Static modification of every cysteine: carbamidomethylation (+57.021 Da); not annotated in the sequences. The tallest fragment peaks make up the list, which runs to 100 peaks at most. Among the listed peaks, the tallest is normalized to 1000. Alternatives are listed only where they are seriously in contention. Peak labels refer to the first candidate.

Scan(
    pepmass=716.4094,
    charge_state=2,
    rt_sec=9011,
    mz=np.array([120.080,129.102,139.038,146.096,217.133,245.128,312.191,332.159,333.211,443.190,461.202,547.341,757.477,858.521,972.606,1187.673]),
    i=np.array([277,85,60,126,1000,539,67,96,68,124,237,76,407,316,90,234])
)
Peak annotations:
120.080	immonium F
129.102	y1-H2O
146.096	a1
217.133	a2
245.128	b2
312.191	int. ITP
332.159	b3
333.211	y3
443.190	b4-H2O
461.202	b4
547.341	y5
757.477	y7
858.521	y8
1187.673	y11
Peptide: (+26)-FASEITPITISVK
How sure: good, 85%
Lower-ranked matches: something else - speculative, 15%
Theoretical neutral mass: 1430.8021 Da
Matched intensity: 96%
Backbone bonds with an ion: 7 of 12
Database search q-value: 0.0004
Source protein: Acetyl-CoA acetyltransferase, mitochondrial (Acat1, Q8QZT1)
Residues: 228-240
Protein's organism: Mus musculus

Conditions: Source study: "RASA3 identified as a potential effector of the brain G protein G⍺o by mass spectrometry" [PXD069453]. The specimen is from Mus musculus. Sample details: material: whole brain lysate immunoprecipitate; treatment: control IgG IP; extract: gel plug in-gel tryptic digest. The proteins were cleaved with trypsin. What were the spectra measured on? Q Exactive Plus.